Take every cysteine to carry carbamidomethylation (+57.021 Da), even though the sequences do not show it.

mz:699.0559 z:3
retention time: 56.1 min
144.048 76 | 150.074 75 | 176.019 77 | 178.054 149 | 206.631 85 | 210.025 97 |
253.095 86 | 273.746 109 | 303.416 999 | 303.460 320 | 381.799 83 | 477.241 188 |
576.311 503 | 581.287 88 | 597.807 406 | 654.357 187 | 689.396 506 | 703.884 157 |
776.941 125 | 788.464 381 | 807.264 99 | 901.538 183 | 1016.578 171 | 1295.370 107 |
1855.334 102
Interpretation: DAKLDKSAIHDIVLVGGSTR
Match probability: 90%
Calculated mass: 2094.1433 Da
From protein: Heat shock 70 kDa protein cognate 4 (Dvir\GJ23202, B4LZZ9)
Position in protein: 323-342
Species: Drosophila virilis
Order not fixed by the main ion series: D1-D5, K6-H10, G16-R20
Marked peaks:
144.048 76 <?> | 150.074 75 <?> | 176.019 77 <?> | 178.054 149 <?> | 206.631 85 <?> | 210.025 97 <?> |
253.095 86 <int HD> | 273.746 109 <?> | 303.416 999 <?> | 303.460 320 <?> | 381.799 83 <?> | 477.241 188 <y5> |
576.311 503 <y6> | 581.287 88 <?> | 597.807 406 <b11(2+)> | 654.357 187 <b12(2+)> | 689.396 506 <y7> | 703.884 157 <b13(2+)> |
776.941 125 <y15(2+)> | 788.464 381 <y8> | 807.264 99 <?> | 901.538 183 <y9> | 1016.578 171 <y10> | 1295.370 107 <?> |
1855.334 102 <?>

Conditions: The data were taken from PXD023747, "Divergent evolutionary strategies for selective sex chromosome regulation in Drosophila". The sample is from Drosophila virilis. FLAG pull-down; on-bead trypsin digestion, reduction, alkylation, desalting; Ultimate 3000 nanoLC, 15 cm ReproSil C18-AQ column, 50-min acetonitrile gradient; Q Exactive HF, data-dependent top-10 acquisition, label-free. The protein sample was treated with trypsin for digestion. The instrument in this experiment was Q Exactive HF; ions were fragmented by HCD.